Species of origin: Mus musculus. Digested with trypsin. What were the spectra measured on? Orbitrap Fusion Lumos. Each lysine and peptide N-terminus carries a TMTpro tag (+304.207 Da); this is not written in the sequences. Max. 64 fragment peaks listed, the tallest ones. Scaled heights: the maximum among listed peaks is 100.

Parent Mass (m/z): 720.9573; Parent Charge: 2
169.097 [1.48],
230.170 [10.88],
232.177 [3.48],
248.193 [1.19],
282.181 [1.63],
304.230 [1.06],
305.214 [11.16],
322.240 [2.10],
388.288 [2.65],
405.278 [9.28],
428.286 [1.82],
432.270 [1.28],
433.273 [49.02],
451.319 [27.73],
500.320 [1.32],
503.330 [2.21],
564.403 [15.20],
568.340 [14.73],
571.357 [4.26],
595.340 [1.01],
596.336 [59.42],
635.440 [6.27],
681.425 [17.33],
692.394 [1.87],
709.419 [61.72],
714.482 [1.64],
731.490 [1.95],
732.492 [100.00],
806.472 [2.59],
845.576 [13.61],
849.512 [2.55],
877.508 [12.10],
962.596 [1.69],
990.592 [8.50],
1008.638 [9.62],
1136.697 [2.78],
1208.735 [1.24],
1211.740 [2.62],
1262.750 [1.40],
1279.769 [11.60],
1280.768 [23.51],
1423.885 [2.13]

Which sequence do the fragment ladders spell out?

Precursor m/z 720.9573, charge 2+, neutral mass 1439.900 Da.

y ions: C-terminus first, starting mass water plus a proton (19.018):
y1 451.319: +432.301 = K(+304.21)
y2 564.403: +113.084 = L/I
y3 635.440: +71.037 = A
y4 732.492: +97.052 = P
y5 845.576: +113.084 = L/I
y6 1008.638: +163.062 = Y
MH+ minus the last y ion: 432.27 = Q with the terminal +304.21

b series, read from the N-terminus, starting from a proton (1.007):
b1 433.273: +432.266 = Q with the terminal +304.21
b2 596.336: +163.063 = Y
b3 709.419: +113.083 = L/I
b4 806.472: +97.053 = P
b5 877.508: +71.036 = A
b6 990.592: +113.084 = L/I
From the end of the b ladder to the whole peptide (MH+, less water): 432.30 = K(+304.21)

Calculated mass 1439.900 Da; matched peptide QYLPALK. The steps do not tell L from I, so the letters chosen there are not shown by the ladders.

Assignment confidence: 0.99
Matched peaks: internal PA at 169.097; internal LPA at 282.181; tag ion at 305.214; a1 at 405.278; b1 at 433.273; y1 at 451.319; y2 at 564.403; a2 at 568.340; b2 at 596.336; y3 at 635.440; a3 at 681.425; b3-NH3 at 692.394; b3 at 709.419; y4-H2O at 714.482; y4 at 732.492; b4 at 806.472; y5 at 845.576; a5 at 849.512; b5 at 877.508; a6 at 962.596; b6 at 990.592; y6 at 1008.638